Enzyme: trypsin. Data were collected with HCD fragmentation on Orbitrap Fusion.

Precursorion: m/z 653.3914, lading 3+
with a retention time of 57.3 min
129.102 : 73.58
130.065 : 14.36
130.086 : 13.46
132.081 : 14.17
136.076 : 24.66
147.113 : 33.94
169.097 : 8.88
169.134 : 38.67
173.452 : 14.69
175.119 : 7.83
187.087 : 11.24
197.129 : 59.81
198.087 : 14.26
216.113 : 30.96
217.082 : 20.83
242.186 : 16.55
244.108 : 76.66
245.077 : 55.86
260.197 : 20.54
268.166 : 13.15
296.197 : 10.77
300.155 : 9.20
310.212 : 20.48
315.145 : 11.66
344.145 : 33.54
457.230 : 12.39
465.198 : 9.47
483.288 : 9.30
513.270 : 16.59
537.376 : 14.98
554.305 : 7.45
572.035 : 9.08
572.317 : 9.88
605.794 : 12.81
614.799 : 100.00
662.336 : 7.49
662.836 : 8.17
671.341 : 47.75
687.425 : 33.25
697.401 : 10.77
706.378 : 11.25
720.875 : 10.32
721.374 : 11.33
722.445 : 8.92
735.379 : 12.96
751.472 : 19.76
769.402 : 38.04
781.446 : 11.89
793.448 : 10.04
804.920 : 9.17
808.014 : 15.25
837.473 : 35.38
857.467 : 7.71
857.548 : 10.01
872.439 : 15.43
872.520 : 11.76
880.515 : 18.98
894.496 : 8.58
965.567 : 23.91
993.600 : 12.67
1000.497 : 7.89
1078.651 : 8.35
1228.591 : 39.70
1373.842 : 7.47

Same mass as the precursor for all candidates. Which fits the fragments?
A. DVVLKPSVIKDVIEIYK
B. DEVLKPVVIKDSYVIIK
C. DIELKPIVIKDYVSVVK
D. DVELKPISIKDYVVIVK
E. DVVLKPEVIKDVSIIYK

B
b and y ions matched to peaks: 2 for A, 19 for B, 1 for C, 8 for D and 10 for E.

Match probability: 99%
Peak annotations:
y1 147.113
y2 260.197
y6 722.445
y7 837.473
y8 965.567
y8++ 483.288
y9 1078.651
y12 1373.842
y12++ 687.425
y13++ 751.472
y14++ 808.014
y15++ 857.548
y15+++ 572.035
b2 245.077
b3 344.145
b4 457.230
b7 781.446
b8 880.515
b9 993.600
b14++ 793.448
y1-H2O 129.102
y1-NH3 130.086
y2-H2O 242.186
a2 217.082
int. PVV 296.197
int. DSYV 465.198
int. PVVIK 537.376
imm. Y 136.076